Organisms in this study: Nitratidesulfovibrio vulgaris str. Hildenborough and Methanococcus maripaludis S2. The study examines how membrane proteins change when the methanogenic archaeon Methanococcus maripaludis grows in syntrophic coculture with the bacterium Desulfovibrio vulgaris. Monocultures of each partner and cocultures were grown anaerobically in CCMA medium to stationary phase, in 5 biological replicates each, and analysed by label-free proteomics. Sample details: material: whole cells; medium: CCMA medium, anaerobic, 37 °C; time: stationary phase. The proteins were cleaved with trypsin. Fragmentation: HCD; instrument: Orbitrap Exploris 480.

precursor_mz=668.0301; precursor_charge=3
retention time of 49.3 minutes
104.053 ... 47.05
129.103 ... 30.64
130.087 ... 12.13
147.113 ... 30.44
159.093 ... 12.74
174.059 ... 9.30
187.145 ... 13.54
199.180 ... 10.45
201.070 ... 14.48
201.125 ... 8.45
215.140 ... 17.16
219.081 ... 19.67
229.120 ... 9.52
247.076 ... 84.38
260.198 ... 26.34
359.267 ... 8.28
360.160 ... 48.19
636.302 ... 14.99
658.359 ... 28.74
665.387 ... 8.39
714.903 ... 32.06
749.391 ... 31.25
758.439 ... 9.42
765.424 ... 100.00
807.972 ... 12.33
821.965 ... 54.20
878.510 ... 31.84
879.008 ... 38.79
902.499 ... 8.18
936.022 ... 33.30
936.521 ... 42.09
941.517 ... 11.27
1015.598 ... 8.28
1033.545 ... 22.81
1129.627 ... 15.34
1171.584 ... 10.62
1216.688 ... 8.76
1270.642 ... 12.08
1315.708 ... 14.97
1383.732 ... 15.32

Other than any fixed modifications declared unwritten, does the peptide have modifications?
None.

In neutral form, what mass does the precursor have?
Take the m/z, subtract 1.00728, multiply what remains by 3, and you get 2001.068 Da.

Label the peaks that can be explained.
765.424 (y12++) | 247.076 (b2) | 821.965 (y13++) | 360.160 (b3) | 104.053 (imm M) | 936.521 (y15++ iso1) | 879.008 (y14++ iso1) | 936.022 (y15++) | 714.903 (y11++) | 878.510 (y14++) | 129.103 (y1-H2O) | 147.113 (y1) | 658.359 (y10++) | 260.198 (y2) | 219.081 (a2) | 215.140 (internal LT) | 1129.627 (y9) | 1315.708 (y10) | 187.145 (internal LT-CO) | 159.093 (imm W) | 130.087 (y1-NH3) | 229.120 (internal DL) | 201.125 (internal DL-CO) | 359.267 (y3) | 902.499 (y7)

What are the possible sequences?
- MDLLTLWNLEREEVLK | 99%

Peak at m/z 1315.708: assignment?
That peak, m/z 1315.708, is y10: the last 10 residues (WNLEREEVLK), charge 1+.

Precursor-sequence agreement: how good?
Theoretical m/z 668.0274; mass error +4.0 ppm.

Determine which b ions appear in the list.
b2 and b3.

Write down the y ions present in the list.
y1, y2, y3, y7, y9, y10, y11, y12, y13, y14 and y15.